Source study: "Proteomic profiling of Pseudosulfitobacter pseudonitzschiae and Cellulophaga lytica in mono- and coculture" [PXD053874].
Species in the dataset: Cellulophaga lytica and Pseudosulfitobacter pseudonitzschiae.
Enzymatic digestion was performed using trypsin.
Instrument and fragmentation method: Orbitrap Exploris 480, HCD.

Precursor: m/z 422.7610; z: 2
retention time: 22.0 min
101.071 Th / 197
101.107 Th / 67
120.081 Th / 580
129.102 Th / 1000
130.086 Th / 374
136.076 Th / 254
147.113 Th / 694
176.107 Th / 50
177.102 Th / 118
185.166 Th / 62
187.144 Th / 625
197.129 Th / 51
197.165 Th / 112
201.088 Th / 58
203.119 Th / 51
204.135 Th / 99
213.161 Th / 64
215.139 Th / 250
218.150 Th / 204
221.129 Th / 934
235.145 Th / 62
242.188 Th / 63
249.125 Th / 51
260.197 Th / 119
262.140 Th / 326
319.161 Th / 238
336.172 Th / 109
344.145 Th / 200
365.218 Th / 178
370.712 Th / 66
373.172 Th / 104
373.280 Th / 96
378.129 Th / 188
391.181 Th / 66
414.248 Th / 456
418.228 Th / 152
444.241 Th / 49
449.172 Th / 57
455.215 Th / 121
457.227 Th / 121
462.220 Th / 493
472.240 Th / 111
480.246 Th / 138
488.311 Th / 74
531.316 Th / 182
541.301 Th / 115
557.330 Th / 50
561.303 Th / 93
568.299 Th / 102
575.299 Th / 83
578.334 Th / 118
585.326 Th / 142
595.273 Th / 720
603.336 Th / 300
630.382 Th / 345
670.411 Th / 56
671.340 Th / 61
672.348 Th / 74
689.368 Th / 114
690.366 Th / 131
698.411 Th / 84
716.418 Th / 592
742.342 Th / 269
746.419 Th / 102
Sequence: KLDDLLK (prob. 99%)
Elemental formula: C38H69N9O12 | Monoisotopic mass: 843.5066 Da | Mass error: +1.0 ppm | Intensity explained: 37% | Backbone bonds with an ion: 6 of 6 | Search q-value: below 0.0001 | Protein: Gliding motility-associated protein GldE (Celly_1025, F0RE92) | Position in protein: 302-308 | Stretches of unproven order: none
Matched peaks:
m/z 101.107: a(1)
m/z 129.102: y(1)-H2O
m/z 130.086: y(1)-NH3
m/z 147.113: y(1)
m/z 242.188: b(2)
m/z 260.197: y(2)
m/z 344.145: int(LDD)
m/z 373.280: y(3)
m/z 414.248: precursor-NH3^2
m/z 455.215: b(4)-NH3
m/z 457.227: int(LDDL)
m/z 472.240: b(4)
m/z 488.311: y(4)
m/z 557.330: a(5)
m/z 568.299: b(5)-NH3
m/z 585.326: b(5)
m/z 603.336: y(5)
m/z 670.411: a(6)
m/z 698.411: b(6)
m/z 716.418: y(6)
Likely co-fragmented peptide: TFDDFAK (2+), giving y(2) 218.150, b(2) 249.125, y(3) 365.218, y(4) 480.246, y(5) 595.273, y(6) 742.342